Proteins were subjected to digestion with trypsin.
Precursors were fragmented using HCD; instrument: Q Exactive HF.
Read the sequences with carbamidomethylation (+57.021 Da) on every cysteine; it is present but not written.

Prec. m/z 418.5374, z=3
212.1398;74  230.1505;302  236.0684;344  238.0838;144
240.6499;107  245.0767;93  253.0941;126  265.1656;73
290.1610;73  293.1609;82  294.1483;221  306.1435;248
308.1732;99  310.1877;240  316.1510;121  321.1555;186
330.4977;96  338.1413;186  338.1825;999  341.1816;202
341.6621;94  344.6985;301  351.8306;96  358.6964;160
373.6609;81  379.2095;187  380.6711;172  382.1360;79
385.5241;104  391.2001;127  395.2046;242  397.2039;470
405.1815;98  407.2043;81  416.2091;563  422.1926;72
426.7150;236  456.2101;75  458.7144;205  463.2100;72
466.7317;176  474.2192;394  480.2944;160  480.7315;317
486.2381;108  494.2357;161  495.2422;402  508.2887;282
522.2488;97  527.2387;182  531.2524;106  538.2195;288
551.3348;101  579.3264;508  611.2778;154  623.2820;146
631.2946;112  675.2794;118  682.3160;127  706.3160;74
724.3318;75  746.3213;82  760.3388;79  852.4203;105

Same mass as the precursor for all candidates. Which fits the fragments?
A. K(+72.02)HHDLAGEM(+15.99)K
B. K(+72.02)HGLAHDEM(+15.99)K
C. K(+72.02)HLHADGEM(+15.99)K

B, K(+72.02)HGLAHDEM(+15.99)K.

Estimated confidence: fairly confident
Fragment annotation:
ion	m/z
b2	338.1825
b7 2+	416.2091
b5	579.3264
p-CH4SO 3+	397.2039
y9-CH4SO 2+	495.2422
y4-CH4SO	474.2192
b8 2+	480.7315
y2-CH4SO	230.1505
y4	538.2195
b4	508.2887
y8 3+	306.1435
b3	395.2046
a2	310.1877
y8-CH4SO 2+	426.7150
y2	294.1483
y8 2+	458.7144
HGLA internal	379.2095
y5 2+	338.1413
b2-NH3	321.1555
y9 2+	527.2387
a4	480.2944
b6 2+	358.6964
y5-CH4SO	611.2778
y6-CH4SO	682.3160
HD internal	253.0941
y5	675.2794
y8-CH4SO	852.4203
a5	551.3348
HGL internal	308.1732
y3-H2O	405.1815
y9 3+	351.8306
y6-CH4SO 2+	341.6621
DE internal	245.0767
y6	746.3213
y6 2+	373.6609
b7-H2O 2+	407.2043
HDE internal	382.1360